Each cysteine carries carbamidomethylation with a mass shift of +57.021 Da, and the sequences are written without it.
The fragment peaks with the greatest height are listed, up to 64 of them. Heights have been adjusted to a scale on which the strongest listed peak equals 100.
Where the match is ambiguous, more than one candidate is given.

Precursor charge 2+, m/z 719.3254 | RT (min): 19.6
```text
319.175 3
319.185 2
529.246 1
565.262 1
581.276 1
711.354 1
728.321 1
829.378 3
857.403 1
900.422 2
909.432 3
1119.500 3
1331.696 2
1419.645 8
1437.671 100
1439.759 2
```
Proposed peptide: HYLDGRDFDGSR
Posterior probability: 90%
Next best: -
Theoretical neutral mass: 1436.6433 Da
Explained intensity: 84%
Cleavages seen: 3 of 11
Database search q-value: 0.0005
Observed mass: 1436.636 Da
Peak labels: [(319.18, "y3"), (529.25, "b4"), (581.28, "y5"), (857.40, "b7"), (909.43, "y8"), (1119.50, "b9"), (1437.67, "p")]

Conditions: Origin (species): Arabidopsis thaliana. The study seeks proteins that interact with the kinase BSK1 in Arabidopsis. Proteins were proteolysed with trypsin. These are CID spectra acquired on timsTOF Pro.